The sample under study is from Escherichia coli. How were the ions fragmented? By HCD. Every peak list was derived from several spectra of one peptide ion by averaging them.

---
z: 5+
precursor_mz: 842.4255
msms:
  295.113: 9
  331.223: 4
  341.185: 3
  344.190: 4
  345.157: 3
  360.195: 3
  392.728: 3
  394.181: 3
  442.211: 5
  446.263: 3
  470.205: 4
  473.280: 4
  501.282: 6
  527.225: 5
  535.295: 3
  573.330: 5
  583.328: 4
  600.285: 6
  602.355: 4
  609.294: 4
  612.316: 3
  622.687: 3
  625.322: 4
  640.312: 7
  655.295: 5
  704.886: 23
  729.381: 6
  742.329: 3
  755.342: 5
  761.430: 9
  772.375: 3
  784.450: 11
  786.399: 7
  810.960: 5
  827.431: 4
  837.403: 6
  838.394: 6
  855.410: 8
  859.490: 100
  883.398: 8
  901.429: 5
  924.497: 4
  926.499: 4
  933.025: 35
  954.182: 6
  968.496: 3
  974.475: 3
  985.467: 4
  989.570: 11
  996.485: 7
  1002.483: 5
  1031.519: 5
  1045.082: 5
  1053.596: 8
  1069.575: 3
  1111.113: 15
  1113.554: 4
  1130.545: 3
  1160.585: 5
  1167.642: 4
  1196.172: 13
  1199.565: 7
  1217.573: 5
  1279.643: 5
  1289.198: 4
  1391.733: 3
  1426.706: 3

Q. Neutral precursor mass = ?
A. Computed: 4207.091 Da. Method: (m/z − 1.00728) × 5.

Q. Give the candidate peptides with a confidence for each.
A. MYVNFSLFQSMPDAWGIDQLFPVLPLEGLDQVPERR
Match confidence: almost certain
Other possibilities: none in contention

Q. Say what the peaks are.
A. 859.49 (y15++), 933.03 (y16++), 704.89 (y12++), 1111.11 (y19++), 1196.17 (y21++), 989.57 (y17++), 784.45 (y6), 761.43 (y13++), 295.11 (b2), 855.41 (b7), 1053.60 (y18++), 640.31 (int(PDAWGI)), 1199.57 (b10-H2O), 838.39 (b7-NH3), 954.18 (y25+++), 837.40 (b7-H2O), 573.33 (y15+++), 1217.57 (b10), 1002.48 (b8), 655.30 (b5), 527.23 (int(PDAWG)), 1045.08 (y18-NH3++), 810.96 (y14++), 331.22 (y2), 1289.20 (y22++), 470.21 (int(PDAW)), 1167.64 (y20++), 625.32 (int(PLEGLD)), 974.48 (a8), 535.30 (y9++), 1130.55 (b9), 1069.58 (y9), 1391.73 (y12-NH3), 394.18 (b3), 392.73 (y6++), 742.33 (b6)